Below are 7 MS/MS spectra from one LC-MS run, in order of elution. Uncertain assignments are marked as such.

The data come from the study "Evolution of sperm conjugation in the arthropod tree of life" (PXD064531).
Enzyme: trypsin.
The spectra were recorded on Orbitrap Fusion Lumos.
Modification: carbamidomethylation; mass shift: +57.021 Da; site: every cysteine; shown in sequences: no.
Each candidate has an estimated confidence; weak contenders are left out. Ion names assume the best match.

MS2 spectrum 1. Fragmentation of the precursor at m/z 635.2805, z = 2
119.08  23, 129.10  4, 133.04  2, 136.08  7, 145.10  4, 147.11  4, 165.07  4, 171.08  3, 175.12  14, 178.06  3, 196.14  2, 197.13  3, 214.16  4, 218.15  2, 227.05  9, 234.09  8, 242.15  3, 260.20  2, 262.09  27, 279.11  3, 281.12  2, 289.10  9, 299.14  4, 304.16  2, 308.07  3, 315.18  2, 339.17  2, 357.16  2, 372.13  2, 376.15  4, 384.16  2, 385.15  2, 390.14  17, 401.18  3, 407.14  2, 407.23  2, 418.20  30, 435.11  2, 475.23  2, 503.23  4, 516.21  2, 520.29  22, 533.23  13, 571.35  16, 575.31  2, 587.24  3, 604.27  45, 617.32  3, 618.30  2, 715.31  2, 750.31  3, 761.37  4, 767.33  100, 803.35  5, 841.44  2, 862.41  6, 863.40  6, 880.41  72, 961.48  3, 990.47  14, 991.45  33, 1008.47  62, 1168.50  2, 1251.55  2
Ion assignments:
  147.11 y1
  218.15 y2
  575.31 y5
  761.37 y7
  862.41 y8
  961.48 y9
  308.07 b2
  407.14 b3
  129.10 y1-H2O
  133.04 immonium C(cam)
Shortlist:
- M[+15.9949]CVTGEVEEAK with an M+1 precursor, 0.80
- other, 0.20

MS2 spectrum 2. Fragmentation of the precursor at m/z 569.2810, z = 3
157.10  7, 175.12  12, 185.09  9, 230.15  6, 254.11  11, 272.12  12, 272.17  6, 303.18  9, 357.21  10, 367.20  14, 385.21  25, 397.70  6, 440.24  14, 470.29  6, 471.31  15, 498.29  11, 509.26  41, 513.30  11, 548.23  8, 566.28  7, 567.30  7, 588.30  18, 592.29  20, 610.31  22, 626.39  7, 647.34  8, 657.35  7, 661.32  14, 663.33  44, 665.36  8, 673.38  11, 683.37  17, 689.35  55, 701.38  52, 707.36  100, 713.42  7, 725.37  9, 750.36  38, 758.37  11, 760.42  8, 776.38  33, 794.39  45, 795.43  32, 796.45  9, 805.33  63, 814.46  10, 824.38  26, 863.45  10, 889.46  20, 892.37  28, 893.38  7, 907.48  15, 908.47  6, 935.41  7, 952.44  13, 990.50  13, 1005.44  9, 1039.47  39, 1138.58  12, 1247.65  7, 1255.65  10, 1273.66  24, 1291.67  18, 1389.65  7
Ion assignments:
  175.12 y1
  303.18 y2
  440.24 y3
  805.33 y6
  892.37 y7
  1005.44 y8
  1389.65 y12
  588.30 b6
  701.38 b7
  814.46 b8
  509.26 y4-H3PO4
  610.31 y5-H3PO4
  707.36 y6-H3PO4
  794.39 y7-H3PO4
  397.70 y7-H3PO4(2+)
  907.48 y8-H3PO4
  1291.67 y12-H3PO4
  750.36 y13-H2O(2+)
  683.37 b7-H2O
  796.45 b8-H2O
  673.38 a7
  157.10 internal PS-CO
  185.09 internal PS
  230.15 internal TK
  254.11 internal PSS-H2O
  272.12 internal PSS
  385.21 internal PSSL
  498.29 internal PSSLL
Shortlist:
- STKPSSLLSPTS[+79.9663]HQR, 0.95

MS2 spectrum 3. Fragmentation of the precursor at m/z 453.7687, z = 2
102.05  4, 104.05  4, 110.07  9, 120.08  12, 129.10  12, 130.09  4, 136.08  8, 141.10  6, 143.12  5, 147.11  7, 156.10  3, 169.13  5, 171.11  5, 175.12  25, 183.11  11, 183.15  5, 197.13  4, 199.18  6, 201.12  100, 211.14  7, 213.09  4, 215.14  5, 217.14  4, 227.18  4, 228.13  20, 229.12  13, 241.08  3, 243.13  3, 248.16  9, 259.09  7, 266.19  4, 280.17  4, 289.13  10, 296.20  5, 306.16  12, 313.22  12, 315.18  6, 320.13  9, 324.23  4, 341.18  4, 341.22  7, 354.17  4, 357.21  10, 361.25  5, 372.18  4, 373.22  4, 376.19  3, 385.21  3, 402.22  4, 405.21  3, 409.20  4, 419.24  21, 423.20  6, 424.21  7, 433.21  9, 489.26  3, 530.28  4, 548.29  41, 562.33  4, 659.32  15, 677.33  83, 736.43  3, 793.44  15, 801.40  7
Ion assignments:
  147.11 y1
  248.16 y2
  361.25 y3
  736.43 y6
  793.44 y7
  171.11 b2
  433.21 b4
  129.10 y1-H2O
  130.09 y1-NH3
  143.12 a2
  405.21 a4
  120.08 immonium F
Shortlist:
- LGDFLITK, 0.85
- other, 0.15

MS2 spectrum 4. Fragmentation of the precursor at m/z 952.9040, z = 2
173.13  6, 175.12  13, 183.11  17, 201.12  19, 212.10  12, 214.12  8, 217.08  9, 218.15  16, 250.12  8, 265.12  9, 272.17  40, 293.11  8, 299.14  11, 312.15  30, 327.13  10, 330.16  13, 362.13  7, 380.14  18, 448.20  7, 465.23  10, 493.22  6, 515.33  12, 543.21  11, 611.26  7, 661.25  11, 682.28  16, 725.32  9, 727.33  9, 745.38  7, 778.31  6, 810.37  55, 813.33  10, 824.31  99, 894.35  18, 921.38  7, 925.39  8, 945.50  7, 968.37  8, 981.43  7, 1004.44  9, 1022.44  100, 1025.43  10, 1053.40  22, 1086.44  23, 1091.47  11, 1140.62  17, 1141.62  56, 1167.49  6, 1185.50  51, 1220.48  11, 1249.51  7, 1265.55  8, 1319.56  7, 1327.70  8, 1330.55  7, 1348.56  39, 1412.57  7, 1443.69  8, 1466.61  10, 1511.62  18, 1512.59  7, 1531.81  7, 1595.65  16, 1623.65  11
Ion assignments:
  218.15 y2
  727.33 y6
  1086.44 y9
  1249.51 y10
  1412.57 y11
  201.12 b2
  330.16 b3
  493.22 b4
  810.37 y7-CH4SO
  1022.44 y9-CH4SO
  1348.56 y11-CH4SO
  183.11 b2-H2O
  312.15 b3-H2O
  1623.65 b13-CH4SO
  173.13 a2
  465.23 a4
Shortlist:
- LSEYYYPDM[+15.9949]PNFEAK plus a sodium ion in place of a proton (+21.982 Da), site not determined, 0.40
- other, 0.60

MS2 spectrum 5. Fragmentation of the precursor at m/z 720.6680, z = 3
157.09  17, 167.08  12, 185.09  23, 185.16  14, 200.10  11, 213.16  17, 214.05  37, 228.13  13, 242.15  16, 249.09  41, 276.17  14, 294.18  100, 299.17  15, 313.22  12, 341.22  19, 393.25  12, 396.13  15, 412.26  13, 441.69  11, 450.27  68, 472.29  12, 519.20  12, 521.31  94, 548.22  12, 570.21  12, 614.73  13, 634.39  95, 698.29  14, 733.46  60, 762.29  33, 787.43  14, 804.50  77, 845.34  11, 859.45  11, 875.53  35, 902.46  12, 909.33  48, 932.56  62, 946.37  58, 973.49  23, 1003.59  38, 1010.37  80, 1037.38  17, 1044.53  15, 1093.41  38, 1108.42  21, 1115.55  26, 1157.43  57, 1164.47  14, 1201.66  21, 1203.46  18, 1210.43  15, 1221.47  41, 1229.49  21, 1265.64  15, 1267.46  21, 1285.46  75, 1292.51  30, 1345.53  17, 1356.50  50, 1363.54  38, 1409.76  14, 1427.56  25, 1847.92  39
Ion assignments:
  294.18 y2
  393.25 y3
  450.27 y4
  521.31 y5
  634.39 y6
  733.46 y7
  804.50 y8
  875.53 y9
  932.56 y10
  1003.59 y11
  396.13 b3
  1010.37 b8
  1285.46 b11
  1356.50 b12
  276.17 y2-H2O
  1201.66 y13-CH4SO
  1409.76 y15-CH4SO
  1093.41 b9-CH4SO
  1210.43 b10-H2O
  1221.47 b11-CH4SO
  1267.46 b11-H2O
  1292.51 b12-CH4SO
  1363.54 b13-CH4SO
  185.16 internal VI-CO
  200.10 internal AGA
  213.16 internal VI
  228.13 internal AGV
  242.15 internal AAV
  299.17 internal GAAV
  341.22 internal VIAG
Shortlist:
- TMM[+31.9898]YQHADM[+15.9949]AGAAVIAGVFK, 0.65
- TM[+31.9898]MYQHADM[+15.9949]AGAAVIAGVFK, 0.25

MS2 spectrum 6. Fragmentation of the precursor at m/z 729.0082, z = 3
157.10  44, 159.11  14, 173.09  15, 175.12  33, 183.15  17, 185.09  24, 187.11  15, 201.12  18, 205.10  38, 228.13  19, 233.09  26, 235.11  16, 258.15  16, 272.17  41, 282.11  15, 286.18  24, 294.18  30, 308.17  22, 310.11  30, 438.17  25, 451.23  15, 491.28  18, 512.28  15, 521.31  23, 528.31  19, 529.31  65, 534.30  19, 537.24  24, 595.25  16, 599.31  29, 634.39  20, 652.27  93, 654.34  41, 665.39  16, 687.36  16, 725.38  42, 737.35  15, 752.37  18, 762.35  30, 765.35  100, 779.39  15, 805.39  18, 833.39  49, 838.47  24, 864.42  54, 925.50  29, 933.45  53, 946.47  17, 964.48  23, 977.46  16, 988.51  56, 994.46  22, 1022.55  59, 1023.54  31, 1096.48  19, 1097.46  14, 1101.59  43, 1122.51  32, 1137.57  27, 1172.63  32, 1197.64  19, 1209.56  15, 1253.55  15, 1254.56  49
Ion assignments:
  175.12 y1
  272.17 y2
  534.30 y4
  1122.51 y9
  1253.55 y10
  308.17 b3
  762.35 b6
  833.39 b7
  994.46 y8-NH3
Shortlist:
- GIHYQYAVME[-18.0106]TDFNYVPR, 0.15
- GIHYQYAVMET[-18.0106]DFNYVPR, 0.15
- GIHYQYAVMETD[-18.0106]FNYVPR, 0.10
- other, 0.60

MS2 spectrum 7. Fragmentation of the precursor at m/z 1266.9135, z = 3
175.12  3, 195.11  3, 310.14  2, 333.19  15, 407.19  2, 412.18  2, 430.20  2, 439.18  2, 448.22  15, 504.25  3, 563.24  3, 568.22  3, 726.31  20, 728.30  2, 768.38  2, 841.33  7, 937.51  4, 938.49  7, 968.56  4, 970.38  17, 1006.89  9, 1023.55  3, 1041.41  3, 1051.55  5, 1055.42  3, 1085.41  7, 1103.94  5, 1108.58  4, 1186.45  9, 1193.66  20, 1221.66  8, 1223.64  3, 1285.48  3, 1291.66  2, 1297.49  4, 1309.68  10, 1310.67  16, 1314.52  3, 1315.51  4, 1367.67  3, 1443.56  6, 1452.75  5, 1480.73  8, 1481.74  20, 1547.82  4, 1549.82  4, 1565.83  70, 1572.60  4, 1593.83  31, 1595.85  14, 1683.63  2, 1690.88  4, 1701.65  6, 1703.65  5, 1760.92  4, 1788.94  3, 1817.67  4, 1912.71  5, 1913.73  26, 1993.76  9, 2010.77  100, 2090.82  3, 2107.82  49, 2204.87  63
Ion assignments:
  175.12 y1
  333.19 y3
  448.22 y4
  563.24 y5
  726.31 y6
  841.33 y7
  970.38 y8
  1085.41 y9
  1186.45 y10
  1314.52 y11
  1443.56 y12
  1572.60 y13
  1701.65 y14
  1913.73 y16
  2010.77 y17
  2107.82 y18
  2204.87 y19
  430.20 b5
  968.56 b10
  1309.68 b13
  1480.73 b16
  1593.83 b17
  1690.88 b18
  1297.49 y11-NH3
  1683.63 y14-H2O
  1993.76 y17-NH3
  2090.82 y18-NH3
  412.18 b5-H2O
  1291.66 b13-H2O
  1452.75 a16
  1565.83 a17
  195.11 internal PP
  310.14 internal PPD
  407.19 internal PPPD
  439.18 internal PPDE
  504.25 internal PPPPD
  568.22 internal PPDEE
  1310.67 b13 isotope
  1315.51 y11 isotope
  1481.74 b16 isotope
Shortlist:
- IGSN[+0.9840]GIAVVRPEDGGGLPPPPDEEEQTDEDYDDSAR with an M+1 precursor, 0.90